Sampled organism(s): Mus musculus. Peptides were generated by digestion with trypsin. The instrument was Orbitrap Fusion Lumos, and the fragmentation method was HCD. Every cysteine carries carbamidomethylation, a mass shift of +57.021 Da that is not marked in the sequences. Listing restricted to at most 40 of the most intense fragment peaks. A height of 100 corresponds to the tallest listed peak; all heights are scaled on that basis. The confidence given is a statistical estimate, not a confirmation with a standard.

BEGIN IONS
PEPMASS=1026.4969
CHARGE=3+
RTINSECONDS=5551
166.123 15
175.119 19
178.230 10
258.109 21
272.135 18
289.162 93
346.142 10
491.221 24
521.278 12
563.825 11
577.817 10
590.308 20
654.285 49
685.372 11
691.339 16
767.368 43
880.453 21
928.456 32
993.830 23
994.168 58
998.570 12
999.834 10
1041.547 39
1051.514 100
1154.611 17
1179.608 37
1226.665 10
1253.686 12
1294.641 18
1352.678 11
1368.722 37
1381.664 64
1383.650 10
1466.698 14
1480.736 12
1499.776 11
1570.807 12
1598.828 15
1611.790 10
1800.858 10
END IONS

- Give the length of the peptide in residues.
  A total of 27 residues.

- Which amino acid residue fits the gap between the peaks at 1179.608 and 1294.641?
  Gap 115.033: aspartate (D), residue mass 115.027.

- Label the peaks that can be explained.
  175.119 y1
289.162 y2
491.221 y4
654.285 y5
767.368 y6
880.453 y7
1051.514 y9
1179.608 y10
590.308 y10^2
1294.641 y11
1381.664 y12
691.339 y12^2
1480.736 y13
1611.790 y14
258.109 b3
1466.698 b13
272.135 y2-NH3
928.456 b9-H3PO4
1041.547 b10-H3PO4
521.278 b10-H3PO4^2
577.817 b11-H3PO4^2
1368.722 b13-H3PO4
1499.776 b14-H3PO4
1598.828 b15-H3PO4
993.830 prec-H3PO4^3
346.142 internal VDM
994.168 prec-H3PO4^3 13C

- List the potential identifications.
  AADFIQRGS[+79.9663]LIVDMVSDKGNLIYSDNR
Confidence in the match: almost certain, 99%